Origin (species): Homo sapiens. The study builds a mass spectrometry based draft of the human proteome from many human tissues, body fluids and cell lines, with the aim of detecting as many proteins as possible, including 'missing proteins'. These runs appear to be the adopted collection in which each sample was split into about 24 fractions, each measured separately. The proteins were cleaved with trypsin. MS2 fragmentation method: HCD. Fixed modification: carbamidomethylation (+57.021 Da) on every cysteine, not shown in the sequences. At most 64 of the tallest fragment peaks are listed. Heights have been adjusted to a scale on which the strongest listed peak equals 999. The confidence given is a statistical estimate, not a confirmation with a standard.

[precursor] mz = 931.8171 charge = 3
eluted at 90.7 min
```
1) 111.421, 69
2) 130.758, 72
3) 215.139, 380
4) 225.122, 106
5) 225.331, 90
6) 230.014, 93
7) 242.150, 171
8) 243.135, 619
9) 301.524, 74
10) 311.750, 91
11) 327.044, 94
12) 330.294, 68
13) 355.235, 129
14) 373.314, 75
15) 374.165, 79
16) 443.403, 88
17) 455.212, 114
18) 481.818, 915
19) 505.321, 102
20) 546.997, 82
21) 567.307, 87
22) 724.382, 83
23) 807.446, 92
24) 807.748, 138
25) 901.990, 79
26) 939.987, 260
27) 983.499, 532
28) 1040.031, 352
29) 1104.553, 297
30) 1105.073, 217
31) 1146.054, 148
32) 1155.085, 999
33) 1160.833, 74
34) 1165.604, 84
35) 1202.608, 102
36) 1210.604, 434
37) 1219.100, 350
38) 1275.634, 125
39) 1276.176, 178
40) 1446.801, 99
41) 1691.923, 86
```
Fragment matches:
505.321,y4
939.987,y17²⁺
983.499,y18²⁺
1040.031,y19²⁺
1104.553,y20²⁺
1155.085,y21²⁺
1219.100,y22²⁺
243.135,b2
1210.604,y22-NH3²⁺
225.122,b2-H2O
567.307,b5-H2O
215.139,a2
242.150,LQ internal
355.235,LLQ internal
Possible identities:
1. ELLQTELSGFLDAQKDVDAVDKVMK at M+1 (0.90)
Modified residues: none | Chemical formula: C122H202N30O42S | Matched intensity: 58% | From protein: Protein S100-A1 (S100A1, P23297) | Taxon: Homo sapiens